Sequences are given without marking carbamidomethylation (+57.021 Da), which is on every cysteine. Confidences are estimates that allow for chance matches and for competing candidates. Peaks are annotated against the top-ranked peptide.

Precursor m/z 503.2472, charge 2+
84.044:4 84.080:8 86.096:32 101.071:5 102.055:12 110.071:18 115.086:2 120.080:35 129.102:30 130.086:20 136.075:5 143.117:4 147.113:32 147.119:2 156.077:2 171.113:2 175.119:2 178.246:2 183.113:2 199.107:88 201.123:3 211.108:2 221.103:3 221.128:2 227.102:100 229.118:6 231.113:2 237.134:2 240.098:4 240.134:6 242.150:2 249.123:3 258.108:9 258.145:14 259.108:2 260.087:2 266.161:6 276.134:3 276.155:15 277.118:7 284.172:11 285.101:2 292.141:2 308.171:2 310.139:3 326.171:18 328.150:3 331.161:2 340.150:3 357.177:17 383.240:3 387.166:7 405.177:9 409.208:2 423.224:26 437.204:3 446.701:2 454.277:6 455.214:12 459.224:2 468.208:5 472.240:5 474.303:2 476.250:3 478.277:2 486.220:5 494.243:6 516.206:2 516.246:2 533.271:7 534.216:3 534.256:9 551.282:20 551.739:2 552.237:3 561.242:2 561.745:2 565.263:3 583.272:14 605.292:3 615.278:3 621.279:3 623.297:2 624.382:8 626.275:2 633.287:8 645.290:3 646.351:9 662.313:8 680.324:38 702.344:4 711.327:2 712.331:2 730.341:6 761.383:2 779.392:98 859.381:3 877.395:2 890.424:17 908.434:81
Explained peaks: b2 (227.10) | y6 (779.39) | a2 (199.11) | y7 (908.43) | y5 (680.32) | imm. F (120.08) | y1 (147.11) | y1-H2O (129.10) | y3 (423.22) | y1-NH3 (130.09) | y4 (551.28) | b3 (326.17) | int(VEQ) (357.18) | y7-H2O (890.42) | y2 (276.16) | b5 (583.27) | y2-H2O (258.15) | b4 (455.21) | imm. E (102.06) | y4-NH3 (534.26) | int(EQF) (405.18) | int(EQ) (258.11) | imm. K-NH3 (84.08) | y5-H2O (662.31) | int(FE) (277.12) | int(EQF-H2O) (387.17) | y4-H2O (533.27) | p-H2O²⁺ (494.24) | int(EV) (229.12) | b6 (730.34) | imm. Q (101.07) | int(EVEQ) (486.22) | a6 (702.34) | imm. E-H2O (84.04) | int(EQ-H2O) (240.10) | int(QF) (276.13) | int(EQFE) (534.22) | b7 (859.38) | b4-H2O (437.20) | int(FE-CO) (249.12) | int(EV-CO) (201.12) | b5-H2O (565.26) | b6-H2O (712.33) | y6-H2O (761.38) | int(EV-H2O) (211.11) | int(FE-H2O) (259.11)
Best candidate: PEVEQFEK [confident, 99%]
Modifications: none; Calculated monoisotopic mass: 1004.4815 Da; Error: -1.6 ppm; Matched intensity: 79%; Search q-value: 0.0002; Observed mass: 1004.480 Da; Peptide ends: one end was not made by the enzyme

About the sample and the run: Material from Prevotella intermedia ATCC 25611 = DSM 20706 was analysed. Sample details: strain: ATCC 25611. Digestion was done with trypsin. Recorded on Orbitrap Fusion Lumos.